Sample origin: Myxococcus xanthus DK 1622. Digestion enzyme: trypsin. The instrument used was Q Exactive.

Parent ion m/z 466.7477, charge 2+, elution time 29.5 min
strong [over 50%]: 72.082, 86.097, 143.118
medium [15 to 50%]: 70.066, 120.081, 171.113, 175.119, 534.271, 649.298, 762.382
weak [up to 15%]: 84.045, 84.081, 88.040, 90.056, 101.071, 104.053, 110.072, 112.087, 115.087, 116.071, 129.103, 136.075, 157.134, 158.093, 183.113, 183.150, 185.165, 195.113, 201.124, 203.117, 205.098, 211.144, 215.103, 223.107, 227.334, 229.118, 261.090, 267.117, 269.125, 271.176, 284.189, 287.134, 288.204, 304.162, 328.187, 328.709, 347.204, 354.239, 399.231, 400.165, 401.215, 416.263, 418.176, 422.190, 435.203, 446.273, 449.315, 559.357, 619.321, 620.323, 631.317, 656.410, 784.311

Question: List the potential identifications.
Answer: AVLDVMER
Conf.: very strong

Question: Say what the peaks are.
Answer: [(72.08, "imm(V)"), (84.05, "imm(E-H2O)"), (86.10, "imm(L/I)"), (88.04, "imm(D)"), (104.05, "imm(M)"), (112.09, "imm(R-NH3)"), (143.12, "a2"), (158.09, "y1-NH3"), (171.11, "b2"), (175.12, "y1"), (201.12, "internal LD-CO"), (215.10, "internal DV"), (229.12, "internal LD"), (261.09, "internal ME"), (287.13, "y2-NH3"), (304.16, "y2"), (328.19, "internal VLD"), (418.18, "y3-NH3"), (435.20, "y3"), (534.27, "y4"), (649.30, "y5"), (762.38, "y6")]

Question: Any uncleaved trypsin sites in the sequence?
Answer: It has none.

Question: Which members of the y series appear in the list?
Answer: y1, y2, y3, y4, y5 and y6.